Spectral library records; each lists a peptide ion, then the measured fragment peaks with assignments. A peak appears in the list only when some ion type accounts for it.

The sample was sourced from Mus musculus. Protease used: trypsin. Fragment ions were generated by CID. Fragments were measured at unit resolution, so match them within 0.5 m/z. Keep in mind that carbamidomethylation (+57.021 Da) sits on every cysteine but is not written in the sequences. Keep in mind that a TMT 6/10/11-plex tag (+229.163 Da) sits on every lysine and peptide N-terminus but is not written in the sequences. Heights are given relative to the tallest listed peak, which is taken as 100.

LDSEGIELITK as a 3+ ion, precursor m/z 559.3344
343.3 4 b_1
376.2 37 y_1
377.1 7 y_1 M+1
416.9 2 y_5^2+
430.2 4 a_2
477.3 43 y_2
478.2 10 y_2 M+1
487.4 8 b_7^2+
544.0 35 b_8^2+
553.4 32 precursor-H2O^3+
590.3 9 y_3
600.5 100 b_9^2+
651.3 45 b_10^2+
973.3 3 b_7
974.4 1 b_7 M+1
1086.4 2 b_8
1087.4 2 b_8 M+1
Posterior probability: 0.99

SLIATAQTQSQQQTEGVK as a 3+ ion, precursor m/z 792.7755
376.3 50 y_1
377.3 8 y_1 M+1
430.3 2 b_2
475.4 6 y_2
532.3 20 y_3
533.3 7 y_3 M+1
543.4 8 b_3
614.4 6 b_4
617.5 5 y_9^2+
661.4 9 y_4
732.0 6 y_11^2+
744.1 10 b_12^2+
762.3 9 y_5
763.4 5 y_5 M+1
808.3 15 b_13^2+
858.7 19 b_14^2+
890.5 3 y_6
914.4 26 b_7 or b_15-H2O^2+
923.3 11 b_15^2+
951.9 14 b_16^2+
987.5 11 a_8
992.4 16 b_17-H2O^2+ or b_17-NH3^2+
1001.4 100 b_17^2+
1015.6 3 b_8
1143.6 8 b_9
1230.6 2 b_10
1233.7 2 y_9
Posterior probability: 0.99

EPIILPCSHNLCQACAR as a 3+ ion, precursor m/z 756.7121
359.1 11 b_1
406.1 6 y_3
477.2 5 y_4
565.3 13 y_9^2+
569.3 10 b_3
605.1 8 y_5
629.7 9 b_9-H2O^2+
638.8 17 b_9^2+
682.3 32 b_4
683.3 9 b_4 M+1
695.9 58 b_10^2+
737.4 100 y_12^2+
747.1 7 y_6-H2O
750.9 46 precursor-H2O^3+
765.2 23 y_6
766.0 5 y_6 M+1
795.4 69 b_5
796.4 9 b_5 M+1
832.5 8 b_12^2+
850.5 6 y_14^2+
878.3 17 y_7
879.3 6 y_7 M+1
896.5 11 b_13^2+
932.0 12 b_14^2+
955.5 35 y_16^2+
992.3 31 y_8
993.3 7 y_8 M+1
1047.4 6 b_16^2+
1052.4 5 b_7
1129.3 8 y_9
1139.5 9 b_8
1473.5 10 y_12
1474.6 5 y_12 M+1
Posterior probability: 0.99

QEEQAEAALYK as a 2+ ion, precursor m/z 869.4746
330.4 7 a_1
358.2 22 b_1
376.3 32 y_1
459.3 6 a_2
487.3 33 b_2
539.3 63 y_2
540.5 4 y_2 M+1
588.4 8 a_3
616.3 42 b_3
652.4 42 y_3
653.4 4 y_3 M+1
716.3 6 a_4
723.4 38 y_4
744.3 40 b_4
787.5 8 a_5
794.5 64 y_5
815.4 40 b_5
860.7 100 precursor-H2O^2+
916.5 6 a_6
923.4 33 y_6
944.5 67 b_6
994.6 44 y_7
1015.5 44 b_7
1086.5 67 b_8
1104.5 5 y_8-H2O
1122.7 37 y_8
1199.7 61 b_9
1251.7 47 y_9
1362.8 45 b_10
1380.6 31 y_10
1381.5 9 y_10 M+1
Posterior probability: 0.99